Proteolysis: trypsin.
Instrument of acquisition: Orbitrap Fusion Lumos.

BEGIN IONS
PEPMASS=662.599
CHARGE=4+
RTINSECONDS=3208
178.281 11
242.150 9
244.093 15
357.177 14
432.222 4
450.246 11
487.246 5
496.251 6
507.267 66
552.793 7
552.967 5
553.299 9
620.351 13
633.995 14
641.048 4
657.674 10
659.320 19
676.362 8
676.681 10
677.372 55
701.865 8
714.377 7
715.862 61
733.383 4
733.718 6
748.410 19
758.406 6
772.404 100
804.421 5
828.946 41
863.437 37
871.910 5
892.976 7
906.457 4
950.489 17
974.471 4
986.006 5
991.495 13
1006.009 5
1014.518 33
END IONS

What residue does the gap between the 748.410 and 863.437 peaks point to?
The match is aspartate (D): gap 115.027, residue mass 115.027.

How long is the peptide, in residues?
The peptide has 23 residues.

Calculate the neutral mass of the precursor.
(m/z − 1.00728) × 4 = 2646.367 Da.

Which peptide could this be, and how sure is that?
YQIVHQHPANELIIQDAGLGFQR - 99%

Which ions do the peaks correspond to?
450.246 y3, 507.267 y4, 620.351 y5, 677.372 y6, 748.410 y7, 863.437 y8, 432.222 y8^2, 991.495 y9, 496.251 y9^2, 552.793 y10^2, 906.457 b7, 659.320 b11^2, 715.862 b12^2, 772.404 b13^2, 828.946 b14^2, 552.967 b14^3, 892.976 b15^2, 950.489 b16^2, 633.995 b16^3, 986.006 b17^2, 657.674 b17^3, 1014.518 b18^2, 676.681 b18^3, 714.377 b19^3, 733.383 b20^3, 974.471 y9-NH3, 1006.009 b18-NH3^2, 242.150 internal QI, 244.093 internal NE, 357.177 internal NEL, 553.299 b14^3 iso1, 733.718 b20^3 iso1